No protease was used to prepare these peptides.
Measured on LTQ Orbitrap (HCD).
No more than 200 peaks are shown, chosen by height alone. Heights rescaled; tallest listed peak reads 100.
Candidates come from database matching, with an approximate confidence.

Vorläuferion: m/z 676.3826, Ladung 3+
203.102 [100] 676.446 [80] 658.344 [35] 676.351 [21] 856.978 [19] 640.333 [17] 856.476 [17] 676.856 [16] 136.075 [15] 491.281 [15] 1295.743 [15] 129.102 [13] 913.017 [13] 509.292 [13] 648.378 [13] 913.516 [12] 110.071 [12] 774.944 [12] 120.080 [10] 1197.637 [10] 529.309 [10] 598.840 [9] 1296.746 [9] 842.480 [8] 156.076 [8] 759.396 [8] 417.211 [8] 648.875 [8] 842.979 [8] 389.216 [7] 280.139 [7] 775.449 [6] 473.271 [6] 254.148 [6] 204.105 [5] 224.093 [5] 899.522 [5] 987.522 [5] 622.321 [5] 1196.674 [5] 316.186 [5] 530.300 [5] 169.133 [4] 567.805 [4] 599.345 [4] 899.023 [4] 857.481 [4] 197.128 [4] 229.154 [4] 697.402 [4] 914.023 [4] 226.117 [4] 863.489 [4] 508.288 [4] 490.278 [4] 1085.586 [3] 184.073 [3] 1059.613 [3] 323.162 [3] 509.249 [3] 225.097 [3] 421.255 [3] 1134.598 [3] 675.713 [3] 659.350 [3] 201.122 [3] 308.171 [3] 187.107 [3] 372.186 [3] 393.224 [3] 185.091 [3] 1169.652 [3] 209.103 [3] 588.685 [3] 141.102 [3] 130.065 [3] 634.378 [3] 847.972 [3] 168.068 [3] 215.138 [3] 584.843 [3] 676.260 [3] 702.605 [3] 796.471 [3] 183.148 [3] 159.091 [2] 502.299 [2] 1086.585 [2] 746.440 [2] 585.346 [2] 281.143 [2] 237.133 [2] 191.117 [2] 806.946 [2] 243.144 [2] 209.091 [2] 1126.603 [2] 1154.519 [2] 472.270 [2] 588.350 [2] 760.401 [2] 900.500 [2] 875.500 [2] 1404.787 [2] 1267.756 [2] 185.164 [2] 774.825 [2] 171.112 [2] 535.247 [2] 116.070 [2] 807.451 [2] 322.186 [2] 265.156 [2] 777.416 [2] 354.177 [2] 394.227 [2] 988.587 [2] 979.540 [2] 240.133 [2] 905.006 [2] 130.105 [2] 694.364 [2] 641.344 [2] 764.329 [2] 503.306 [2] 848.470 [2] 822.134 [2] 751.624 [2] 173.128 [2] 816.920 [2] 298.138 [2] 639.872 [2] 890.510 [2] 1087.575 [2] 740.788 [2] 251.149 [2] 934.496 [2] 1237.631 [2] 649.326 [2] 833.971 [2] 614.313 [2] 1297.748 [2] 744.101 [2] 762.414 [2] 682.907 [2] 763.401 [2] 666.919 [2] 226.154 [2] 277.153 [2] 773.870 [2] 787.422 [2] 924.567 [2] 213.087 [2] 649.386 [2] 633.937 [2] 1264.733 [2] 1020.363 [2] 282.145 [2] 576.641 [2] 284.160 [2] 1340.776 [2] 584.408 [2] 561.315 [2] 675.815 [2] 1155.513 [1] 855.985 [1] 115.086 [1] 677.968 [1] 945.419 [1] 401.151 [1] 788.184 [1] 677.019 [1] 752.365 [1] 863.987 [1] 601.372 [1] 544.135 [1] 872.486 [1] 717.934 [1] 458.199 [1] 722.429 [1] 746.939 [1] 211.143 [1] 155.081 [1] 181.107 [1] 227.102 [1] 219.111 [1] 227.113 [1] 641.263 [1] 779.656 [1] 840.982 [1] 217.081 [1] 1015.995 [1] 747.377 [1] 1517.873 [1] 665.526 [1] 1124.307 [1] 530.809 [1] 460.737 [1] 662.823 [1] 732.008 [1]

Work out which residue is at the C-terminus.
Serine, S.

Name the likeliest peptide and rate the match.
NKEKVYIIAHVPVGYLPS
How sure: 0.99

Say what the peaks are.
110.071 -> immonium H | 136.075 -> immonium Y | 169.133 -> internal-VP-CO | 181.107 -> internal-AH-CO | 183.148 -> internal-LP-CO | 185.091 -> y2-H2O | 197.128 -> internal-VP | 203.102 -> y2 | 204.105 -> y2 13C | 209.103 -> internal-AH | 211.143 -> internal-LP | 226.117 -> b2-NH3 | 237.133 -> internal-HV | 243.144 -> b2 | 254.148 -> internal-PVG | 277.153 -> internal-YI | 308.171 -> internal-AHV | 316.186 -> y3 | 322.186 -> internal-IAH | 354.177 -> b3-H2O | 372.186 -> b3 | 417.211 -> internal-PVGY | 421.255 -> internal-IAHV | 598.840 -> b10^2+ | 599.345 -> b10^2+ 13C | 648.378 -> b11^2+ | 648.875 -> b11^2+ 13C | 746.440 -> b13^2+ | 746.939 -> b13^2+ 13C | 762.414 -> b6 | 774.944 -> b14^2+ | 775.449 -> b14^2+ 13C | 847.972 -> b15-NH3^2+ | 848.470 -> b15-NH3^2+ 13C | 856.476 -> b15^2+ | 856.978 -> b15^2+ 13C | 857.481 -> b15^2+ 13C2 | 875.500 -> b7 | 913.017 -> b16^2+ | 913.516 -> b16^2+ 13C | 914.023 -> b16^2+ 13C2 | 988.587 -> b8 | 1059.613 -> b9 | 1196.674 -> b10 | 1295.743 -> b11 | 1296.746 -> b11 13C | 1297.748 -> b11 13C2
Probable second peptide in the scan: VDKM(ox)VYWTDITEPSIGR, 3+, precursor 676.00. Ions: 529.309 -> y5 | 752.365 -> b6 | 759.396 -> y7 | 872.486 -> y8 | 1154.519 -> b9